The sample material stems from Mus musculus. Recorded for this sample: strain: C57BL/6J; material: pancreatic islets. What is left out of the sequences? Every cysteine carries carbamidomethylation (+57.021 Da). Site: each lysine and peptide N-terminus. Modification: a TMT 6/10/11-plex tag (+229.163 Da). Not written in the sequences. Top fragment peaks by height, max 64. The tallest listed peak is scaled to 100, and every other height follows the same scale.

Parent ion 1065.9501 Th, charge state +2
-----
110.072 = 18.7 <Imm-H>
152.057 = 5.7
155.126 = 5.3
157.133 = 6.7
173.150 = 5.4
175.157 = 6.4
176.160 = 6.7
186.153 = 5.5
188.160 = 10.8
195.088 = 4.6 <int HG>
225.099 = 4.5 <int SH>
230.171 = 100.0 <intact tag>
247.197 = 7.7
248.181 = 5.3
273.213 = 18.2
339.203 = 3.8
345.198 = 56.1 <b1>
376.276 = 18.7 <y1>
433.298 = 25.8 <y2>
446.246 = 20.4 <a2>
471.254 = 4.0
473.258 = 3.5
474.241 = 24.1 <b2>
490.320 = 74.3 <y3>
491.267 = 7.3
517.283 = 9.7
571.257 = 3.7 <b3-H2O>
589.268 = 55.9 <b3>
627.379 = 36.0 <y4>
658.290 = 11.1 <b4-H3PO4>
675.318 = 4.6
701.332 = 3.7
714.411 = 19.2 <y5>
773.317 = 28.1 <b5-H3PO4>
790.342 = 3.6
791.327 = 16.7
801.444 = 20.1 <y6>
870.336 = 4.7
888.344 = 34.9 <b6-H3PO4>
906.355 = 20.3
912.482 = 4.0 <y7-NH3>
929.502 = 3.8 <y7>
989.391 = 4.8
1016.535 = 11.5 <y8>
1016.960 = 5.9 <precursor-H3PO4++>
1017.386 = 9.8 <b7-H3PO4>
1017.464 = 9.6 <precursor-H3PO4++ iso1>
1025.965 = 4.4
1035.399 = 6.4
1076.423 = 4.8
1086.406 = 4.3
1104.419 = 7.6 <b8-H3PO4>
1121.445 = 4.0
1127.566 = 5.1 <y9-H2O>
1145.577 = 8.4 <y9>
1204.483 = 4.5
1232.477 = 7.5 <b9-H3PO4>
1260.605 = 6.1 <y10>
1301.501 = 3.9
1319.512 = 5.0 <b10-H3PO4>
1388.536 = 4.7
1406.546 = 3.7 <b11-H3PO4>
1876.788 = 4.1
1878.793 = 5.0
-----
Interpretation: DEDS[Phospho]DDESQSSHGGK, probability 0.95
Mass error: +3.0 ppm
Share of listed intensity explained: 75%
Cleavages seen: 13 of 14
From protein: E3 UFM1-protein ligase 1 (Ufl1, Q8CCJ3)
Location: 455-469
Observed mass: 2129.886 Da